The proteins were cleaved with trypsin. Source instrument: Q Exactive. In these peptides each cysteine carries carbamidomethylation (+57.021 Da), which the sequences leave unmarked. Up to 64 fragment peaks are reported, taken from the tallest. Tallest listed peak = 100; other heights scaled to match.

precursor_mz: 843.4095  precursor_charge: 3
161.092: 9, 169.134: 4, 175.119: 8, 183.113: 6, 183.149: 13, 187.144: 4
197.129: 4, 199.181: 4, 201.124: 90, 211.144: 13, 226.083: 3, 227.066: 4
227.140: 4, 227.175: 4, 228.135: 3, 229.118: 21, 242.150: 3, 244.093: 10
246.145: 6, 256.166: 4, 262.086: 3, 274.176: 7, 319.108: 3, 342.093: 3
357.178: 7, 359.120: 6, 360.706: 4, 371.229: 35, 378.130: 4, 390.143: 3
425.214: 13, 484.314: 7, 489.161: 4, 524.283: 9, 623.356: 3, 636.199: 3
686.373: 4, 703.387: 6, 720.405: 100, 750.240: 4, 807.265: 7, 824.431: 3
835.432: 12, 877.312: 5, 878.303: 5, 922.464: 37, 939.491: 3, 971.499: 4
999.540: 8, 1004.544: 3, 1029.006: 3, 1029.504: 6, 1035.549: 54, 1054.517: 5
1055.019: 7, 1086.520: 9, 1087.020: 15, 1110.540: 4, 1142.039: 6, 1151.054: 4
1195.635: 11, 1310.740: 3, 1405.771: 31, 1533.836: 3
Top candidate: DLQDDYM[+15.9949]NGAP[+15.9949]LKISDPVVSYR 0.65; or something unlisted 0.35
Neutral mass: 2527.207 Da
Marked peaks: {"internal PV-CO": 169.134, "y1": 175.119, "internal PV": 197.129, "a2": 201.124, "internal P[+15.9949]L": 227.140, "b2": 229.118, "internal LQ": 242.150, "internal QD": 244.093, "internal M[+15.9949]N": 262.086, "internal M[+15.9949]NG": 319.108, "b3": 357.178, "internal QDD": 359.120, "y6²⁺": 360.706, "internal M[+15.9949]NGA": 390.143, "y3": 425.214, "y4": 524.283, "y5": 623.356, "y6": 720.405, "y7": 835.432, "y8": 922.464, "y17-CH4SO²⁺": 939.491, "y17²⁺": 971.499, "y18²⁺": 1029.006, "y18²⁺ iso1": 1029.504, "y9": 1035.549, "y19-CH4SO²⁺": 1054.517, "y19-CH4SO²⁺ iso1": 1055.019, "y19²⁺": 1086.520, "b20-H2O²⁺": 1087.020, "y20-NH3²⁺": 1142.039}